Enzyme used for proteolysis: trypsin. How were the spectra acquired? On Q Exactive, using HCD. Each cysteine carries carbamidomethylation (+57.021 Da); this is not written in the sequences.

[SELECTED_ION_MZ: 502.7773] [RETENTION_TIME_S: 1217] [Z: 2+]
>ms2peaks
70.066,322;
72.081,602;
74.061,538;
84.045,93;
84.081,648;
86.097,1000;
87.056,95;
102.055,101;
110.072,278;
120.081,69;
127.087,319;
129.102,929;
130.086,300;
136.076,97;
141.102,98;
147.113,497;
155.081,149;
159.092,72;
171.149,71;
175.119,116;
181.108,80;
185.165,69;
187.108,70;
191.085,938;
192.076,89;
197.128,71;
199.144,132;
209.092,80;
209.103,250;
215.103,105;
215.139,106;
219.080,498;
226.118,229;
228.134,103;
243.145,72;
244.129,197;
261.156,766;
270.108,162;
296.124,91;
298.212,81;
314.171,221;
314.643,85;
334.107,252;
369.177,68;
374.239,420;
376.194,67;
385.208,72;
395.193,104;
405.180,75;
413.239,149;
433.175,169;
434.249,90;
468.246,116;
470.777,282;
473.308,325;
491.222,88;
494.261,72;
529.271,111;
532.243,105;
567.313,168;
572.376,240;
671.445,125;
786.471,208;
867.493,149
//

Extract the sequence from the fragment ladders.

Precursor record: m/z 502.7773 | charge 2+ | neutral mass 1003.540 Da.

Starting from water plus a proton (19.018), the y series reads from the C-terminus:
y1 147.113: +128.095 = K
y2 261.156: +114.043 = N
y3 374.239: +113.083 = L/I
y4 473.308: +99.069 = V
y5 572.376: +99.068 = V
y6 671.445: +99.069 = V
y7 786.471: +115.026 = D
Whole peptide (MH+) minus the last y ion: 218.08 = a gap consistent with A + M(+15.99), or M + S

b ions, from the N-terminus, starting at a proton (1.007):
b2 219.080: +218.073 = a gap consistent with A + M(+15.99), or M + S
b3 334.107: +115.027 = D
b4 433.175: +99.068 = V
b5 532.243: +99.068 = V

These steps get as far as [218.073 Da]DVVVLNK, leaving the gaps open. I and L are not distinguished.

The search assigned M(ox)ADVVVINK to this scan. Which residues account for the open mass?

The gap of 218.073 is M(ox)A, calculated 218.073.
Whole peptide: calculated 1003.537 Da, measured 1003.540.

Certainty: 0.99
Peak identities: [(147.113, "y1"), (261.156, "y2"), (374.239, "y3"), (473.308, "y4"), (572.376, "y5"), (671.445, "y6"), (786.471, "y7"), (219.080, "b2"), (334.107, "b3"), (433.175, "b4"), (532.243, "b5"), (129.102, "y1-H2O"), (130.086, "y1-NH3"), (243.145, "y2-H2O"), (244.129, "y2-NH3"), (155.081, "b2-CH4SO"), (270.108, "b3-CH4SO"), (369.177, "b4-CH4SO"), (468.246, "b5-CH4SO"), (567.313, "b6-CH4SO"), (191.085, "a2"), (405.180, "a4"), (470.777, "precursor-CH4SO++"), (494.261, "precursor-NH3++"), (171.149, "VV-CO internal"), (187.108, "DV-CO internal"), (199.144, "VV internal"), (215.103, "DV internal"), (228.134, "IN internal"), (298.212, "VVV internal"), (314.171, "DVV internal"), (385.208, "ADVV internal"), (413.239, "DVVV internal"), (72.081, "Imm-V"), (84.081, "Imm-K-NH3"), (86.097, "Imm-L/I"), (87.056, "Imm-N")]